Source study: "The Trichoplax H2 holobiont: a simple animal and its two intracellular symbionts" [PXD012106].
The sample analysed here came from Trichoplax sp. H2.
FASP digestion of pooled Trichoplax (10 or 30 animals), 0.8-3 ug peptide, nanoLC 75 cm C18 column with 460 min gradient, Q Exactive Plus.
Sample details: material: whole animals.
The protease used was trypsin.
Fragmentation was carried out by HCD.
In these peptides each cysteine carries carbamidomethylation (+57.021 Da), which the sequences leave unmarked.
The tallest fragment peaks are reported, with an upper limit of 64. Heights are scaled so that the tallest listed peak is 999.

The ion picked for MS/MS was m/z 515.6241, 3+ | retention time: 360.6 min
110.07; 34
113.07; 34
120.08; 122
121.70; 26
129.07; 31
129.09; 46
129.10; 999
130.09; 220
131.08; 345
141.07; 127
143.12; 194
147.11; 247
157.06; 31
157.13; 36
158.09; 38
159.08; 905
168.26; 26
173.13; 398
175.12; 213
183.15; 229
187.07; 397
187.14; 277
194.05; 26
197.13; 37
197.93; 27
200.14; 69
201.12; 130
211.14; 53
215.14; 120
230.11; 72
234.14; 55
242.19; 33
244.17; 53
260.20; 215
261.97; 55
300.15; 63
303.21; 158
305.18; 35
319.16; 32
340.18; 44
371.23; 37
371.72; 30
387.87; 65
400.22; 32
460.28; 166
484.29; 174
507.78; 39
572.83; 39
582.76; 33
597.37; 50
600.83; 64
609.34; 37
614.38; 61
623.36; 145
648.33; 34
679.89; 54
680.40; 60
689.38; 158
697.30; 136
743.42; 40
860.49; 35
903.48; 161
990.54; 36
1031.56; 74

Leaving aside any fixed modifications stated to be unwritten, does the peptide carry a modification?
No, none to report.

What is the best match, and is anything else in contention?
DALTIKDVTQAELK (secure)

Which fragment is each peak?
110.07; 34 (unassigned)
113.07; 34 (unassigned)
120.08; 122 (unassigned)
121.70; 26 (unassigned)
129.07; 31 (unassigned)
129.09; 46 (unassigned)
129.10; 999 (y(1)-H2O+)
130.09; 220 (y(1)-NH3+)
131.08; 345 (unassigned)
141.07; 127 (unassigned)
143.12; 194 (unassigned)
147.11; 247 (y(1)+)
157.06; 31 (unassigned)
157.13; 36 (unassigned)
158.09; 38 (unassigned)
159.08; 905 (a(2)+)
168.26; 26 (unassigned)
173.13; 398 (unassigned)
175.12; 213 (unassigned)
183.15; 229 (unassigned)
187.07; 397 (b(2)+)
187.14; 277 (unassigned)
194.05; 26 (unassigned)
197.13; 37 (unassigned)
197.93; 27 (unassigned)
200.14; 69 (unassigned)
201.12; 130 (unassigned)
211.14; 53 (unassigned)
215.14; 120 (unassigned)
230.11; 72 (unassigned)
234.14; 55 (unassigned)
242.19; 33 (y(2)-H2O+)
244.17; 53 (unassigned)
260.20; 215 (y(2)+)
261.97; 55 (unassigned)
300.15; 63 (b(3)+)
303.21; 158 (unassigned)
305.18; 35 (unassigned)
319.16; 32 (unassigned)
340.18; 44 (unassigned)
371.23; 37 (y(3)-H2O+)
371.72; 30 (unassigned)
387.87; 65 (unassigned)
400.22; 32 (unassigned)
460.28; 166 (y(4)+)
484.29; 174 (unassigned)
507.78; 39 (y(9)-NH3++)
572.83; 39 (y(10)++)
582.76; 33 (unassigned)
597.37; 50 (unassigned)
600.83; 64 (unassigned)
609.34; 37 (unassigned)
614.38; 61 (unassigned)
623.36; 145 (y(11)++)
648.33; 34 (unassigned)
679.89; 54 (y(12)++)
680.40; 60 (unassigned)
689.38; 158 (y(6)+)
697.30; 136 (unassigned)
743.42; 40 (unassigned)
860.49; 35 (unassigned)
903.48; 161 (y(8)+)
990.54; 36 (unassigned)
1031.56; 74 (y(9)+)